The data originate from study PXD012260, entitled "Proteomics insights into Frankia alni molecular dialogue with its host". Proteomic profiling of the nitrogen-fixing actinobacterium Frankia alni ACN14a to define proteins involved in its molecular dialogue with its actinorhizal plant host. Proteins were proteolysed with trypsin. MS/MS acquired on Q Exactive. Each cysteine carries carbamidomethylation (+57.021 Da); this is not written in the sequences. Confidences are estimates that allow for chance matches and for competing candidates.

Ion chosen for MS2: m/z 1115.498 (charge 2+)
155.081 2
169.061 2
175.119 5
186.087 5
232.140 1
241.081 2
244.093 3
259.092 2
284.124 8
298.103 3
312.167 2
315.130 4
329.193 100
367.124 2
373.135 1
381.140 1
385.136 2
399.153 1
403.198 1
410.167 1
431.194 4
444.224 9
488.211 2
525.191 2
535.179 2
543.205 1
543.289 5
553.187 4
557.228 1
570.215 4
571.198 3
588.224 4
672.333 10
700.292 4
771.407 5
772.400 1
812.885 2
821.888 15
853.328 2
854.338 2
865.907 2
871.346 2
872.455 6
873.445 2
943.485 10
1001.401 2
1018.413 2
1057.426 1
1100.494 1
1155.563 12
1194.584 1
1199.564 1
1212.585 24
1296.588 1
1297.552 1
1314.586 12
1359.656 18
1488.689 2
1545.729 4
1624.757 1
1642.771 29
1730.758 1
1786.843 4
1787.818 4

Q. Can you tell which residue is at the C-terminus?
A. Arginine (R)

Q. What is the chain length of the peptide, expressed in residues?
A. 22 residues in total.

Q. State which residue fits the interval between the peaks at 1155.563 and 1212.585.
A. That is a gap of 57.022, so it matches glycine (G) (residue mass 57.021).

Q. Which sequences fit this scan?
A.
1. ANEEGSPGEFGPDATVEVDPGR - 99%

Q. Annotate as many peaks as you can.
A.
  155.08 int PG
  169.06 b2-NH3
  175.12 y1
  186.09 b2
  232.14 y2
  241.08 int EE-H2O
  244.09 int NE
  259.09 int EE
  284.12 int PGE
  298.10 b3-NH3
  312.17 y3-NH3
  315.13 b3
  329.19 y3
  373.14 int NEE
  431.19 int PGEF
  444.22 y4
  488.21 int PGEFG
  543.29 y5
  570.22 b6-H2O
  571.20 b6-NH3
  588.22 b6
  672.33 y6
  771.41 y7
  812.89 y16-H2O++
  821.89 y16++
  853.33 b9-H2O
  854.34 b9-H2O isotope
  871.35 b9
  872.46 y8
  943.49 y9
  1018.41 b10
  1057.43 b11-H2O
  1155.56 y11
  1194.58 y12-H2O
  1212.59 y12
  1359.66 y13
  1488.69 y14
  1545.73 y15
  1624.76 y16-H2O
  1642.77 y16
  1786.84 y18